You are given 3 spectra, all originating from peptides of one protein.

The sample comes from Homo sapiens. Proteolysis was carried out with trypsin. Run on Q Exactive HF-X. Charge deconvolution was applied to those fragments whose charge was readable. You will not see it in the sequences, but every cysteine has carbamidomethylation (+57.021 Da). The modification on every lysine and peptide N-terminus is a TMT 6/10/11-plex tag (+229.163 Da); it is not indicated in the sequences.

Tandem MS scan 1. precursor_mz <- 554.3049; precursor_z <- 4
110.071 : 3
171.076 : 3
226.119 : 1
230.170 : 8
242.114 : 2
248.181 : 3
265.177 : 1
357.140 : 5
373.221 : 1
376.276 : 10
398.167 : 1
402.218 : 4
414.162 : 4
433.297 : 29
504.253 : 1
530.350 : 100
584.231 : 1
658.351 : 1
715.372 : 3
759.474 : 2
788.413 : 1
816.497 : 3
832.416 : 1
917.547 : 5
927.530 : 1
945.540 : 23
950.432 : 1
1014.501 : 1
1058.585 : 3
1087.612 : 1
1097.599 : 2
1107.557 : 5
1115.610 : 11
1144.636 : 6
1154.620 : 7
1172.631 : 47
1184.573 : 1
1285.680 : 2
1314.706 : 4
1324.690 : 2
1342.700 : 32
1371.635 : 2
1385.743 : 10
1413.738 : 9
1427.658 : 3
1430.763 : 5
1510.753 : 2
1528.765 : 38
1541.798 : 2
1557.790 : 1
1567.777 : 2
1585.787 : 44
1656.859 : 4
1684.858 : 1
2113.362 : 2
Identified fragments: 376.276 y1 +K; 433.297 y2 +G; 530.350 y3 +P; 402.218 b2 +GD; 759.474 b3 +K; 816.497 b4 +G; 945.540 b5 +E; 1058.585 b6 +P[Oxidation]; 1115.610 b7 +G; 1172.631 b8 +G; 1285.680 b9 +P[Oxidation]; 1342.700 b10 +G; 1413.738 b11 +A; 1528.765 b12 +D; 1585.787 b13 +G; 1684.858 b14 +V; 927.530 b5-H2O; 1097.599 b7-H2O; 1154.620 b8-H2O; 1324.690 b10-H2O; 1510.753 b12-H2O; 1567.777 b13-H2O; 917.547 a5; 1087.612 a7; 1144.636 a8; 1314.706 a10; 1385.743 a11; 1557.790 a13; 1656.859 a14; 171.076 internal P[Oxidation]G; 242.114 internal P[Oxidation]GA; 357.140 internal GEP[Oxidation]G; 398.167 internal P[Oxidation]GGP[Oxidation]G; 414.162 internal P[Oxidation]GADG; 230.170 whole tag
Suggested sequence: GDKGEP[Oxidation]GGP[Oxidation]GADGVPGK, very likely, 90%

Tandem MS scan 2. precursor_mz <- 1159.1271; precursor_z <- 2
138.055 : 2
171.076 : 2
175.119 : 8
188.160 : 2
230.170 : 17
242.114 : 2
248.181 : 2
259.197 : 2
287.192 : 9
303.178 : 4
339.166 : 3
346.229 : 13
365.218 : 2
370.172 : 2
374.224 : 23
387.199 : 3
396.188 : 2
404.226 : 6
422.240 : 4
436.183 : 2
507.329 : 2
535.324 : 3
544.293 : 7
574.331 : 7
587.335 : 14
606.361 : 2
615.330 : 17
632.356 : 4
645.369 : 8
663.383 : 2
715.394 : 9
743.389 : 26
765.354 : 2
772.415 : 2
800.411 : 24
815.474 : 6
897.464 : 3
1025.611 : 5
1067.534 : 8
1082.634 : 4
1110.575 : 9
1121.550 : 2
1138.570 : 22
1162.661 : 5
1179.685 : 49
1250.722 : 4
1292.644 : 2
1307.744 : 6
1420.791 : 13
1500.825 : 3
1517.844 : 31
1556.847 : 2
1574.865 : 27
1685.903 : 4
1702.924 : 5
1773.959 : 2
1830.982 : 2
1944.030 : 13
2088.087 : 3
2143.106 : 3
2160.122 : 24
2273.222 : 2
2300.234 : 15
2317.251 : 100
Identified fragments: 175.119 y1 +R; 303.178 y3 +GA; 404.226 y4 +T; 574.331 y6 +GI; 645.369 y7 +A; 815.474 y9 +GI; 1025.611 y11 +PL; 1082.634 y12 +G; 1179.685 y13 +P; 1250.722 y14 +A; 1307.744 y15 +G; 1420.791 y16 +P[Oxidation]; 1517.844 y17 +P; 1574.865 y18 +G; 1702.924 y19 +Q; 1773.959 y20 +A; 1830.982 y21 +G; 1944.030 y22 +P[Oxidation]; 287.192 b1 +G; 374.224 b2 +S; 544.293 b4 +P[Oxidation]G; 615.330 b5 +A; 743.389 b6 +Q; 800.411 b7 +G; 897.464 b8 +P; 1067.534 b10 +P[Oxidation]G; 1138.570 b11 +A; 1292.644 b13 +PG; 387.199 y4-NH3; 1162.661 y13-NH3; 1500.825 y17-NH3; 1556.847 y18-H2O; 1685.903 y19-NH3; 1121.550 b11-NH3; 259.197 a1; 346.229 a2; 587.335 a5; 715.394 a6; 772.415 a7; 1110.575 a11; 2317.251 p; 171.076 internal P[Oxidation]G; 242.114 internal P[Oxidation]GA; 339.166 internal PP[Oxidation]GA; 365.218 internal PGPL; 370.172 internal P[Oxidation]GAQ; 396.188 internal QGPP[Oxidation]; 422.240 internal PGPLG; 535.324 internal PGPLGI; 230.170 whole tag
Suggested sequence: GSP[Oxidation]GAQGPP[Oxidation]GAPGPLGIAGITGAR, very likely, 90%

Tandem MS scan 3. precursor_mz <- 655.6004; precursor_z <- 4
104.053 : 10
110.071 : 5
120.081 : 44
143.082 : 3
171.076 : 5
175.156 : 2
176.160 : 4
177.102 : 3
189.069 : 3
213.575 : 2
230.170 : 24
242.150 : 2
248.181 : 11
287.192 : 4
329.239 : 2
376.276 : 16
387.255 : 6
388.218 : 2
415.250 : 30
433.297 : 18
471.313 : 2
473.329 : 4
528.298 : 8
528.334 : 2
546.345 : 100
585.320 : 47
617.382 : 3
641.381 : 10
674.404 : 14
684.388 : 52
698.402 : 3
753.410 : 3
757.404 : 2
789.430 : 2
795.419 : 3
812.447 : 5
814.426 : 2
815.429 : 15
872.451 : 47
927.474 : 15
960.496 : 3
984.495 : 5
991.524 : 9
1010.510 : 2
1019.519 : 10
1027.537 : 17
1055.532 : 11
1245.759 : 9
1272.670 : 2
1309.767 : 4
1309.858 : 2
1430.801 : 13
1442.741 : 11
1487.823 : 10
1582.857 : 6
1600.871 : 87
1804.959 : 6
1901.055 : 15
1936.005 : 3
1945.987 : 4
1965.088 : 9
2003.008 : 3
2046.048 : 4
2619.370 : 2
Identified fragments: 376.276 y1 +K; 433.297 y2 +G; 546.345 y3 +P[Oxidation]; 617.382 y4 +A; 674.404 y5 +G; 789.430 y6 +D; 960.496 y8 +GN; 1430.801 y10 +P[Oxidation]K; 1487.823 y11 +G; 1600.871 y12 +P[Oxidation]; 1804.959 y14 +GF; 1936.005 y15 +M; 287.192 b1 +G; 415.250 b2 +Q; 528.298 b3 +P[Oxidation]; 585.320 b4 +G; 684.388 b5 +V; 815.429 b6 +M; 872.451 b7 +G; 1019.519 b8 +F; 1945.987 b15; 2003.008 b16 +G; 528.334 y3-H2O; 1582.857 y12-H2O; 387.255 a2; 991.524 a8; 2619.370 p; 143.082 internal P[Oxidation]G-CO; 171.076 internal P[Oxidation]G; 189.069 internal MG; 471.313 internal P[Oxidation]K; 641.381 internal P[Oxidation]GP[Oxidation]K; 698.402 internal P[Oxidation]GP[Oxidation]KG; 757.404 internal P[Oxidation]KGND; 812.447 internal P[Oxidation]GP[Oxidation]KGN; 814.426 internal P[Oxidation]KGNDG; 104.053 imm(M); 120.081 imm(F); 230.170 whole tag
Suggested sequence: GQP[Oxidation]GVMGFP[Oxidation]GP[Oxidation]KGNDGAP[Oxidation]GK, very likely, 90%

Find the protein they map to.
Collagen alpha-1(III) chain (COL3A1, P02461).

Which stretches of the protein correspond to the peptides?
GQPGVMGFPGPKGNDGAPGK (573-592), GDKGEPGGPGADGVPGK (741-757), GSPGAQGPPGAPGPLGIAGITGAR (933-956).

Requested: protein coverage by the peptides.
That is 61 of 1466 residues, so 4%.